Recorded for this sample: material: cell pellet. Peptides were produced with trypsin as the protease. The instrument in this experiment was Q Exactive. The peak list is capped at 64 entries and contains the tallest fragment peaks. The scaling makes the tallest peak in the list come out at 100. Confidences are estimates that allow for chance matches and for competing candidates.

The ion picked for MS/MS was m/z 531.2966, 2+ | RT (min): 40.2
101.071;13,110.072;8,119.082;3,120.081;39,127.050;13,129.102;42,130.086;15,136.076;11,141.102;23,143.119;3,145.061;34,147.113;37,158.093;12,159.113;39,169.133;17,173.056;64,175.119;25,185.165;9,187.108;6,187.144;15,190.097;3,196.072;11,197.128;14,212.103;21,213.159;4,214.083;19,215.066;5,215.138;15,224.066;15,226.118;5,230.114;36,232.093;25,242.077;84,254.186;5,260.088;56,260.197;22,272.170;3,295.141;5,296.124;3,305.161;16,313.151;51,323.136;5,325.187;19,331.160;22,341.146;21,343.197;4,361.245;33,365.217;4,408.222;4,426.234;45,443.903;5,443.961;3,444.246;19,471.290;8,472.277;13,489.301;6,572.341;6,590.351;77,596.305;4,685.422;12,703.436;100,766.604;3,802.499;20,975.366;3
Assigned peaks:
y6: 703.436
b3-H2O: 242.077
y5: 590.351
b2: 173.056
b3: 260.088
internal TQT-H2O: 313.151
y1-H2O: 129.102
internal SV-CO: 159.113
y1: 147.113
internal TQ: 230.114
a2: 145.061
y3: 361.245
a3: 232.093
internal TQT: 331.160
y2: 260.197
b4-H2O: 341.146
internal TQ-H2O: 212.103
y7: 802.499
internal LTQT: 444.246
internal LTQ-H2O: 325.187
internal LT-CO: 187.144
internal LT: 215.138
y1-NH3: 130.086
internal LT-H2O: 197.128
Imm-Q: 101.071
y4-NH3: 472.277
y6-H2O: 685.422
internal VL-CO: 185.165
y4-H2O: 471.290
y5-H2O: 572.341
internal SV: 187.108
y4: 489.301
internal LTQ: 343.197
internal VL: 213.159
Interpretation: DGSVLTQTIK
Chance of being right: 99%
Molecular formula: C45H80N12O17
Monoisotopic mass: 1060.5764 Da
Mass error: +2.1 ppm
Explained intensity: 75%
Backbone bonds with an ion: 8 of 9
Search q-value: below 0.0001
Source protein: Elongation factor P (efp, A0A0B7GVF3)
Residues: 46-55
Measured neutral mass: 1060.579 Da